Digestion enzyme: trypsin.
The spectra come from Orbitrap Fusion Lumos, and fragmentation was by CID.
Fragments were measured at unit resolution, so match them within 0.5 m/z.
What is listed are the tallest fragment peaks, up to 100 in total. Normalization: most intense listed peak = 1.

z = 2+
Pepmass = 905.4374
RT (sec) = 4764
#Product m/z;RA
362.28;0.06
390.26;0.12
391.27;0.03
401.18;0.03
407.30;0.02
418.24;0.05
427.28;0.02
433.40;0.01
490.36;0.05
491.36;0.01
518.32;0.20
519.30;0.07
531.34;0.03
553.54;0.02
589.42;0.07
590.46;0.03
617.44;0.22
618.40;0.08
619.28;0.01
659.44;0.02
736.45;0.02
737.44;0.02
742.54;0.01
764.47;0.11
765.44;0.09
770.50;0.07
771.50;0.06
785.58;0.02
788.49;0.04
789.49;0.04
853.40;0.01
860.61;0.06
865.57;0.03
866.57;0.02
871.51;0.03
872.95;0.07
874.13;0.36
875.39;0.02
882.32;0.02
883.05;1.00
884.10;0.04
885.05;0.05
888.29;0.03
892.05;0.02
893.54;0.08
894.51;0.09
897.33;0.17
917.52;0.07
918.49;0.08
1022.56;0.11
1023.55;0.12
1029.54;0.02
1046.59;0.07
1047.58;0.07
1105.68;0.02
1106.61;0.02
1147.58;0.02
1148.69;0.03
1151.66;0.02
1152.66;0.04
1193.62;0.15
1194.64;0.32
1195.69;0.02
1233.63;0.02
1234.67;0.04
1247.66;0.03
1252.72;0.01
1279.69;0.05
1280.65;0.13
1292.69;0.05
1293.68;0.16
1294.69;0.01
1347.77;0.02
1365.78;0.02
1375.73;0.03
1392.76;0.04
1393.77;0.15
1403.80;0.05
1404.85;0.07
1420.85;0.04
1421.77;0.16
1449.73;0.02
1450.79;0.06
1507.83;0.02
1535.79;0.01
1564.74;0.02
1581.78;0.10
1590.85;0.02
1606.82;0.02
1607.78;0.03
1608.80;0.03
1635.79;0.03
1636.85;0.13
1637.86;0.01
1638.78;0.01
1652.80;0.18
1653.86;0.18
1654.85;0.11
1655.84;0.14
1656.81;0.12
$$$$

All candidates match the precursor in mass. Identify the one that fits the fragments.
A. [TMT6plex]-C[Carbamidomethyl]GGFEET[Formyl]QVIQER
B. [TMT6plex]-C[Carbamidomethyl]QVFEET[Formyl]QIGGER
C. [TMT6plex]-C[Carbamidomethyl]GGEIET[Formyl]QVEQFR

Candidate B.

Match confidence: 90%
Annotation:
mz,ion
418.24,y4
531.34,y5
788.49,y7
917.52,y8
1046.59,y9
1193.62,y10
1292.69,y11
1420.85,y12
390.26,b1
518.32,b2
617.44,b3
764.47,b4
893.54,b5
1022.56,b6
1151.66,b7
1279.69,b8
1392.76,b9
1449.73,b10
1635.79,b12
401.18,y4-NH3
770.50,y7-H2O
1403.80,y12-NH3
1375.73,b9-NH3
362.28,a1
490.36,a2
589.42,a3
865.57,a5
1421.77,a10
1607.78,a12
897.33,parent-NH3(2+)
391.27,b1+i
519.30,b2+i
618.40,b3+i